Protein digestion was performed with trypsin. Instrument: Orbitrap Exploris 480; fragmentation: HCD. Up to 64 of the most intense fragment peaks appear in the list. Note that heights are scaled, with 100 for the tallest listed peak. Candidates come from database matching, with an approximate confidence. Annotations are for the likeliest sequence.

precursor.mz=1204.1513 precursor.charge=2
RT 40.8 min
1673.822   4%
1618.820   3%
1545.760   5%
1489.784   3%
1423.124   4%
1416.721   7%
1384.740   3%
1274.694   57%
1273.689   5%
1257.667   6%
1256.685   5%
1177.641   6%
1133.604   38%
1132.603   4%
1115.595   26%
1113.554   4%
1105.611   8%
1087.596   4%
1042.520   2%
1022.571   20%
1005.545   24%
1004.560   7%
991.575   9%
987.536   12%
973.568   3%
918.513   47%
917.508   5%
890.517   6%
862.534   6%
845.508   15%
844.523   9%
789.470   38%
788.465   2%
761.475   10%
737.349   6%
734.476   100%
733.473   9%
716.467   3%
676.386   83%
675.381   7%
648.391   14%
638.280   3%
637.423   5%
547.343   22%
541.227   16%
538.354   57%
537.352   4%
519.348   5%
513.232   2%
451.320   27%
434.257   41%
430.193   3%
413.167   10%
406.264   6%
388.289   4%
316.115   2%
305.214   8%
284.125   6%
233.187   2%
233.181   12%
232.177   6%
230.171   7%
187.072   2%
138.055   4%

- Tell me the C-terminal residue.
  Lysine, i.e. K.

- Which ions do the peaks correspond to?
  y1+ at 451.320, y2+ at 538.354, y3+ at 637.423, y4+ at 734.476, y5+ at 862.534, y6+ at 991.575, y8+ at 1177.641, y9+ at 1274.694, y11+ at 1489.784, y12+ at 1618.820, b1+ at 434.257, b2+ at 547.343, b3+ at 676.386, b4+ at 789.470, b5+ at 918.513, b6+ at 1005.545, b7+ at 1133.604, b10+ at 1416.721, b11+ at 1545.760, b12+ at 1673.822, y4-H2O+ at 716.467, y5-H2O+ at 844.523, y5-NH3+ at 845.508, y6-H2O+ at 973.568, y9-H2O+ at 1256.685, y9-NH3+ at 1257.667, y10-H2O+ at 1384.740, b7-H2O+ at 1115.595, a1+ at 406.264, a2+ at 519.348, a3+ at 648.391, a4+ at 761.475, a5+ at 890.517, a7+ at 1105.611, int GE at 187.072, int PGE at 284.125, int GEE at 316.115, int PGEE at 413.167, int PGEEQ at 541.227, int PGEEQP at 638.280, cleaved tag at 305.214

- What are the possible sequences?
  {"[TMTpro]-ELEIESQPGEEQPVSK[TMTpro]": "secure, 99%"}